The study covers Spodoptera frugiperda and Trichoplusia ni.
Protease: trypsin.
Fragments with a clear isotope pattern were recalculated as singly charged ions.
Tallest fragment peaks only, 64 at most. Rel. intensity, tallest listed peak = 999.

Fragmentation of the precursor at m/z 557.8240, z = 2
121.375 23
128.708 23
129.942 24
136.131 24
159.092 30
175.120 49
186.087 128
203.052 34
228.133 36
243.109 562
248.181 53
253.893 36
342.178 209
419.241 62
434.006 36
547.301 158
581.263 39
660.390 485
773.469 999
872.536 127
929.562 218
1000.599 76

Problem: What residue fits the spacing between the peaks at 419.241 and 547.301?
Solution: The gap is 128.060, which matches glutamine (Q), residue mass 128.059.

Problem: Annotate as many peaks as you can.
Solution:
175.120	y1
419.241	y3
547.301	y4
660.390	y5
773.469	y6
872.536	y7
929.562	y8
1000.599	y9
186.087	b2
243.109	b3
342.178	b4
228.133	int. AGV

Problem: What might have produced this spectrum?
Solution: [Carbamyl]-AAGVILQMIR
Estimated confidence: probable, 90%

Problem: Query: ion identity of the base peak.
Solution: m/z 773.469 represents y6, namely the last 6 residues (ILQMIR), charge 1+.

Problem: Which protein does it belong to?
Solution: RuvB-like helicase (LOC118281057, A0A9R0EZE3, Spodoptera frugiperda), residues 54 to 63 (other genes whose proteins hold it: 2).

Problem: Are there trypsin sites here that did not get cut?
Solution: There are none.

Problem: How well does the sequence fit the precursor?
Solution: Theoretical m/z = 557.8237, thus error = +0.5 ppm.